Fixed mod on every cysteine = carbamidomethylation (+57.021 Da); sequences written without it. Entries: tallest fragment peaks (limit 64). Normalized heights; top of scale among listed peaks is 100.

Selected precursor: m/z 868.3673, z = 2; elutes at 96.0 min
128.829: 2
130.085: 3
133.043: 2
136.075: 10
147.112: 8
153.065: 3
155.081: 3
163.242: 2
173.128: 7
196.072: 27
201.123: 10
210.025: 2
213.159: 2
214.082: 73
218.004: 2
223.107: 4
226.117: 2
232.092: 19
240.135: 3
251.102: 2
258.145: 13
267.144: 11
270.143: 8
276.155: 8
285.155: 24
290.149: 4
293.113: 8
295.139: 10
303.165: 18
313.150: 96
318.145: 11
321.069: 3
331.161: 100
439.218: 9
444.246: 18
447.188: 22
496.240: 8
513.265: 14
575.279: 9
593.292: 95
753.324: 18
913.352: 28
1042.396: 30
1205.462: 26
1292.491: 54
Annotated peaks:
y1-NH3 130.085
C(cam) immonium 133.043
Y immonium 136.075
y1 147.112
int. PG 155.081
int. TV-CO 173.128
int. TV 201.123
int. VI 213.159
b2-H2O 214.082
int. SY-CO 223.107
b2 232.092
int. SY 251.102
y2-H2O 258.145
y2 276.155
int. YE 293.113
a3 303.165
b3-H2O 313.150
int. PGY 318.145
int. CC 321.069
b3 331.161
y3 439.218
b4 444.246
int. PGYE 447.188
y4 496.240
b5-H2O 513.265
y5-H2O 575.279
y5 593.292
y6 753.324
y7 913.352
y8 1042.396
y9 1205.462
y10 1292.491
Ranking:
1. [Carbamyl]-STVISYECCPGYEK (90%)
PTMs: carbamylation on the N-terminus; Error: -1.7 ppm; Explained intensity: 88%; Cleavages seen: 12 of 13; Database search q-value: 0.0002; Protein: Transforming growth factor-beta-induced protein ig-h3 (TGFBI, Q15582); Neutral mass: 1734.720 Da; Residues the ladder does not order: S1-T2

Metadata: Material from Homo sapiens was analysed. The protein sample was treated with trypsin for digestion. Acquired on Q Exactive.